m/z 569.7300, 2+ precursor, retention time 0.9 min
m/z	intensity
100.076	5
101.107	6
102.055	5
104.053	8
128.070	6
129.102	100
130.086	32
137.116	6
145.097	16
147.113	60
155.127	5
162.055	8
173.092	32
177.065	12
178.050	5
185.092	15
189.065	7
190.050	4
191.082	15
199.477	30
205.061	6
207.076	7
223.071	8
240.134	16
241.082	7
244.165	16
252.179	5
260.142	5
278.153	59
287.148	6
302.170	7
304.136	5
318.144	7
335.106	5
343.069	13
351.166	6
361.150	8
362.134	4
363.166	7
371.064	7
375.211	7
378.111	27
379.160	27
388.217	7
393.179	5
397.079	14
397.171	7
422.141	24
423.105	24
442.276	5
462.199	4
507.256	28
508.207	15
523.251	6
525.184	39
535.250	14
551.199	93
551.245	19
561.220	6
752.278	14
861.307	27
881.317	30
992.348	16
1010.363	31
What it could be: {"KEEEDDDMK": "99%"}
Monoisotopic mass: 1137.4496 Da
Precursor mass error: -3.6 ppm
Explained intensity: 41%
Bond coverage: 7 of 8
Protein: Charged multivesicular body protein 4b (CHMP4B, Q9H444)
Location: 207-215
Order not shown by the fragments: E4-D5
Peak annotations: y1-H2O = 129.102; y1 = 147.113; y2 = 278.153; y1-NH3 = 130.086; y8 = 1010.363; y7 = 881.317; b7 = 861.307; b2-H2O = 240.134; b8 = 992.348; y4 = 508.207; y6 = 752.278; imm. M = 104.053; precursor-NH3^2 = 561.220; a1 = 101.107; y3 = 393.179; imm. E = 102.055; y2-H2O = 260.142

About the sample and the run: The specimen is from Homo sapiens. Experimental condition: strain: HEK293; material: cells; extract: total proteome; method: SILAC labelling; fraction: 03. Proteolysis was carried out with trypsin. Fragmented using HCD.